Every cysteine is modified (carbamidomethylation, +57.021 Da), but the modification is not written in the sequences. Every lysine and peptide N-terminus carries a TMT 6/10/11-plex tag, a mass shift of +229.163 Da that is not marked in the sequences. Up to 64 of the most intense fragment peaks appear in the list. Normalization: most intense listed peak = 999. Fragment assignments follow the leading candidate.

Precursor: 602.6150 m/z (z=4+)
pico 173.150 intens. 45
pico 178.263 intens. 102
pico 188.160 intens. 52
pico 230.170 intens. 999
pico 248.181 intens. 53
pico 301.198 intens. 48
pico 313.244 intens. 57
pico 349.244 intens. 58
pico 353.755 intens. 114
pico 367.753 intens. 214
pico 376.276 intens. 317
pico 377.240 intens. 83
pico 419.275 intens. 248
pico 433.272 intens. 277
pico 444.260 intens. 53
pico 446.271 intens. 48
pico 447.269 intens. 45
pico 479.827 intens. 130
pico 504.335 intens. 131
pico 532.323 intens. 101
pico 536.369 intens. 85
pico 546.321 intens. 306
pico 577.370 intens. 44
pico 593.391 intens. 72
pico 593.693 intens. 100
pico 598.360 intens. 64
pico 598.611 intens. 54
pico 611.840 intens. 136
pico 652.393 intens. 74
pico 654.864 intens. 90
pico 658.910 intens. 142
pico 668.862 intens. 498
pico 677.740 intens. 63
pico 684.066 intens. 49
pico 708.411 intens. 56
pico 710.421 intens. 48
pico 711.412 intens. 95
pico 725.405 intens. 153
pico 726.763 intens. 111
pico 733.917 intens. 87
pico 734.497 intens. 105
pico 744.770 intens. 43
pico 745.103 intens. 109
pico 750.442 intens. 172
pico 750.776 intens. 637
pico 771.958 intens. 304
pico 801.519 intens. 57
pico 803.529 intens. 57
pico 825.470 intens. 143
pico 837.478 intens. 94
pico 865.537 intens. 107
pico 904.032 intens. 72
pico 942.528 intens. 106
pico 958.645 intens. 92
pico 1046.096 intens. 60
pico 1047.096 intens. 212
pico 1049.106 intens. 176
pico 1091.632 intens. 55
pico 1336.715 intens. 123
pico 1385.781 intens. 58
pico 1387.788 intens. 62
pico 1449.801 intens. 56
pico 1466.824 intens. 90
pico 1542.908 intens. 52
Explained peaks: 376.276 -> y1 | 504.335 -> y2 | 301.198 -> y3++ | 958.645 -> y4 | 479.827 -> y4++ | 536.369 -> y5++ | 593.391 -> y6++ | 658.910 -> y7++ | 1542.908 -> y9 | 771.958 -> y9++ | 837.478 -> y10++ | 677.740 -> y11+++ | 377.240 -> b1 | 734.497 -> b2 | 367.753 -> b2++ | 865.537 -> b3 | 433.272 -> b3++ | 1091.632 -> b5 | 546.321 -> b5++ | 611.840 -> b6++ | 1336.715 -> b7 | 668.862 -> b7++ | 1449.801 -> b8 | 725.405 -> b8++ | 904.032 -> b9++ | 349.244 -> a1 | 598.360 -> precursor-NH3++++ | 942.528 -> int PEMNIK | 230.170 -> whole tag | 598.611 -> precursor-NH3++++ M+1
Peptide call: FKMPEMNIKPQK
Conf.: near certain, 99%
Other possibilities: none in contention
PTMs: only the fixed ones
Elemental formula: C99[13C]16H191N21[15N]4O25S2
Theoretical neutral mass: 2406.4303 Da
Intensity explained: 58%
Cleavages seen: 10 of 11
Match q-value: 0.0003
Protein match: Neuroblast differentiation-associated protein AHNAK isoform X20 (Ahnak, A0A9J7GVT0)
Residues: 1565-1576
Protein's organism: Cricetulus griseus
Measured neutral mass: 2406.431 Da
Order not shown by the fragments: P4-E5

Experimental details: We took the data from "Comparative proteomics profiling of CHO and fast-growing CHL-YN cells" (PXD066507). The material is from Cricetulus griseus. Experimental condition: tmt channels: CHO-K1-IgG cells, CHL-YN-IgG cells, lung tissue (triplicates); fraction: 23. Enzymatic digestion was performed using trypsin. Fragmentation was carried out by HCD, with Orbitrap Fusion Lumos as the instrument.